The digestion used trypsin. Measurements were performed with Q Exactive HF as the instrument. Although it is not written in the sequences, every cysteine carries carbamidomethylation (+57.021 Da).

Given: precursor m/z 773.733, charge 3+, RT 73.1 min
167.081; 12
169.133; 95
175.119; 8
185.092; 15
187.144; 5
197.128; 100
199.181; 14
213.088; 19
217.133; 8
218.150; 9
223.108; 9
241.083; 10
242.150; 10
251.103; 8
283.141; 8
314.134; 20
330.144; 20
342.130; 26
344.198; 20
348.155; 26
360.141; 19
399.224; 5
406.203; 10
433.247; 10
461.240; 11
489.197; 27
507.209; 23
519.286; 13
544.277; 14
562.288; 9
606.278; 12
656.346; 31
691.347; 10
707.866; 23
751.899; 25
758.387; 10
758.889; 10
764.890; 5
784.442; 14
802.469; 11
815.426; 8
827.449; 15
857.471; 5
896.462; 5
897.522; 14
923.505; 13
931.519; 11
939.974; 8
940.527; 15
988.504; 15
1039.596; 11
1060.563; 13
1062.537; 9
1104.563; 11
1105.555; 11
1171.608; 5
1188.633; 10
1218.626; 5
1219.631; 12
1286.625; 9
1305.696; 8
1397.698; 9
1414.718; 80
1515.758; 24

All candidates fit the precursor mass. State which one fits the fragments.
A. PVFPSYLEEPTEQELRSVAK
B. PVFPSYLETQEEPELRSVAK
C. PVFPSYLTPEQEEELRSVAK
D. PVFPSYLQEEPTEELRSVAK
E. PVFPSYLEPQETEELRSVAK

(C)

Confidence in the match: 99%
Matched peaks:
197.128,b2
169.133,a2
1414.718,y12
348.155,internal-PSY
1515.758,y13
707.866,y12²⁺
330.144,internal-PSY-H2O
344.198,b3
185.092,internal-PS
988.504,y17²⁺
1060.563,y9
167.081,internal-PS-H2O
931.519,y8
802.469,y7
461.240,internal-PSYL
691.347,b6
758.889,y13²⁺ M+1
758.387,y13²⁺
1188.633,y10
562.288,internal-PSYLT
223.108,internal-SY-CO
1397.698,y12-NH3
218.150,y2
251.103,internal-SY
939.974,y16²⁺
1171.608,y10-NH3
896.462,y15²⁺